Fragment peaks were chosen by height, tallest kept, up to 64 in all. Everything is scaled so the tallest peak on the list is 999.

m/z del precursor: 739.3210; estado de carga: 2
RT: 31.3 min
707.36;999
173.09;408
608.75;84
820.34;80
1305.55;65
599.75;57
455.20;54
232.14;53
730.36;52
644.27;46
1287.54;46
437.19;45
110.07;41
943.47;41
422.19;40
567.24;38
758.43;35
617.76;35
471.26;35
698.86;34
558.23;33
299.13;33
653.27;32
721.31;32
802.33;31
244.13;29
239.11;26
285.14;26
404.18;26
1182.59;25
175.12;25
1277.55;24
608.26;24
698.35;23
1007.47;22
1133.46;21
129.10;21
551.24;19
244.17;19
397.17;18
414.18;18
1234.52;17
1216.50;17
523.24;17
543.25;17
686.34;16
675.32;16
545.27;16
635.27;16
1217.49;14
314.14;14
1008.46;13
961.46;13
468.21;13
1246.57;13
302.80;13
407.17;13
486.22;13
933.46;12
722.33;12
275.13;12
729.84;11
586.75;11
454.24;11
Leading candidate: EFHHGPDPTDTAPG
Match confidence: very high, 99%
Other possibilities: none close
Mods: none
Monoisotopic mass: 1476.6270 Da
Share of listed intensity explained: 38%
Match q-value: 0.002
Protein's organism: Mus musculus
Observed mass: 1476.627 Da
Residues whose order the peaks leave open: E1-H3, P6-D7, P8-D10, P13-G14
Interpreted peaks: H immonium (110.07), y2 (173.09), y3 (244.13), internal DPT (314.14), internal HGPD (407.17), b3 (414.18), internal FHH (422.19), internal PTDTA (486.22), a4 (523.24), y6-H2O (543.25), b4 (551.24), b10-H2O++ (558.23), b10++ (567.24), b5 (608.26), b11-H2O++ (608.75), b11++ (617.76), b12-H2O++ (644.27), b12++ (653.27), b7-H2O (802.33), b7 (820.34), b10 (1133.46), b11-H2O (1216.50), b11 (1234.52), b12-H2O (1287.54), b12 (1305.55)

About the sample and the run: The sample material stems from Mus musculus. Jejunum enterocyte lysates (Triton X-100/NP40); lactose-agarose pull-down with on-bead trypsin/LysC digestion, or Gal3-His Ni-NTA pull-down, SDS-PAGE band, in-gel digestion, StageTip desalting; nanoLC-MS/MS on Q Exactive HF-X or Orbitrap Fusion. Sample conditions: strain: C57BL/6; material: jejunum enterocytes. Protein cleavage by trypsin. Fragmented by HCD.